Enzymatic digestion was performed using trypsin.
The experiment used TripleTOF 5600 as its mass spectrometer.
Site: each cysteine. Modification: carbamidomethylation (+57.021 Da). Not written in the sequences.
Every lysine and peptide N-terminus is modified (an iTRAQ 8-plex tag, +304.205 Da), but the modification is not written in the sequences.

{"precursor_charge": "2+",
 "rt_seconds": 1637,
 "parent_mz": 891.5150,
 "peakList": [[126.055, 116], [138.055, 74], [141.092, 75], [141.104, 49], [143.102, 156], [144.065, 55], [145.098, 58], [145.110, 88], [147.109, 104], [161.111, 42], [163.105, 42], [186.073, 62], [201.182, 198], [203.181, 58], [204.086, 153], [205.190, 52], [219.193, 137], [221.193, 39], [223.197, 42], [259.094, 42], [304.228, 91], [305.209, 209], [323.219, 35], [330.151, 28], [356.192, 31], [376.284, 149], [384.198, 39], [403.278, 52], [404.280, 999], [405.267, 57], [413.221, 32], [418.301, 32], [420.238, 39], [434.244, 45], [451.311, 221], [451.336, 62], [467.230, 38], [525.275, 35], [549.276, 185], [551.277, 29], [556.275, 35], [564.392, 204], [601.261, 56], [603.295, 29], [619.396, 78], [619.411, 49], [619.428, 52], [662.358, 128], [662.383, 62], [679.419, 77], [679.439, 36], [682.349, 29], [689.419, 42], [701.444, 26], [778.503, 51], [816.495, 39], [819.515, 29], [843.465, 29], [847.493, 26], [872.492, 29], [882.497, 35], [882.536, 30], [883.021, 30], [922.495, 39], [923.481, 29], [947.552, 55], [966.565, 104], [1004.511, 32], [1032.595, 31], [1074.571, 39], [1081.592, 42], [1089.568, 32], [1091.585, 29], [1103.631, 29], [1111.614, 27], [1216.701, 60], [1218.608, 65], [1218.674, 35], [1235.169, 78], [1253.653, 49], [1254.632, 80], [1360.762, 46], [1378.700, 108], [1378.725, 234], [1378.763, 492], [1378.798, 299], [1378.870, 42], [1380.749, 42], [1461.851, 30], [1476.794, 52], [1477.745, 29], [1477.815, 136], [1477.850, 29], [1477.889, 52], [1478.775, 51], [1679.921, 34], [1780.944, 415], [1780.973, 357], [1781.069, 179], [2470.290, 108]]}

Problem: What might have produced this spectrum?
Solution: VPTVDGMVDLK
Estimated confidence: secure

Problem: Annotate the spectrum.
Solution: 404.280 b1; 1378.763 y10; 451.311 y1; 564.392 y2; 376.284 a1; 966.565 y6; 778.503 y4; 1360.762 y10-H2O; 1081.592 y7; 816.495 b5; 679.439 y3; 882.497 p-H2O^2+; 883.021 p-NH3^2+; 1103.631 b8; 701.444 b4

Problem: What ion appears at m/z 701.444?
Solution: The signal at m/z 701.444 corresponds to b4, namely the first 4 residues (VPTV), charge 1+.

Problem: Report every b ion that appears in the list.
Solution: b1, b4, b5 and b8.

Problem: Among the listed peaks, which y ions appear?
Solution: y1, y2, y3, y4, y6, y7 and y10.